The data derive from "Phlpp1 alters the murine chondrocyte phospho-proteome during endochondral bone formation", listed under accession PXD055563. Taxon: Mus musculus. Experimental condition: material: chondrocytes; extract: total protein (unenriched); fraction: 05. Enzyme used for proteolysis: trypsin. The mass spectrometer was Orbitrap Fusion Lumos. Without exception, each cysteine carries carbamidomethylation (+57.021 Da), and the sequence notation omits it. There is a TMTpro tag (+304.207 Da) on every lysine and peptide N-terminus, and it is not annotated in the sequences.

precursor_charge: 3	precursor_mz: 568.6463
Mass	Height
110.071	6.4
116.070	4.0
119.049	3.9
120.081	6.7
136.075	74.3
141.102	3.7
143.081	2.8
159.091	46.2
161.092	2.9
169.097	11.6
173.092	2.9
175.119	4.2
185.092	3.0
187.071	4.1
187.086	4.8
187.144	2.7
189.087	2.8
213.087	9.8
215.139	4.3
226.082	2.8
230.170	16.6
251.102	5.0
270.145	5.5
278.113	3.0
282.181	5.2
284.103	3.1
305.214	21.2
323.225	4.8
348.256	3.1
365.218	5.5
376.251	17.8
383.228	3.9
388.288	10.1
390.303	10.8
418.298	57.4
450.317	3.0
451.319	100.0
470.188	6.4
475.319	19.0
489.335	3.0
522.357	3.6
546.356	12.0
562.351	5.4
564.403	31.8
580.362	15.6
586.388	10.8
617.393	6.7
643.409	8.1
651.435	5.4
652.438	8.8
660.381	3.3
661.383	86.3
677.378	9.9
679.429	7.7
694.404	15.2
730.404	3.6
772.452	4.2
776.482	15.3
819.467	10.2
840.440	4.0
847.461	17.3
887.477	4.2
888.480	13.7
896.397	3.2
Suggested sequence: AVADWYNEK, confident
Modifications: only the fixed ones | Formula: C66[13C]14H120N14[15N]4O22 | Calculated mass: 1702.9176 Da | Precursor mass error: -0.3 ppm | Share of listed intensity explained: 57% | Bond coverage: 8 of 8 | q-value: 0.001 | Source protein: RNA-binding protein Ro60 (RO60, O08848) | Taxon: Mus musculus
Peaks accounted for: 136.075 -> imm(Y) | 159.091 -> imm(W) | 187.071 -> internal AD | 278.113 -> internal YN | 305.214 -> intact tag | 348.256 -> a1 | 376.251 -> b1 | 451.319 -> y1 | 475.319 -> b2 | 546.356 -> b3 | 562.351 -> y2-H2O | 580.362 -> y2 | 661.383 -> b4 | 677.378 -> y3-NH3 | 694.404 -> y3 | 819.467 -> a5 | 840.440 -> y4-NH3 | 847.461 -> b5
Looks chimeric with: IPAGEDYSLK [z=3] - 564.403 -> y2 | 586.388 -> b3 | 643.409 -> b4 | 651.435 -> y3 | 772.452 -> b5 | 887.477 -> b6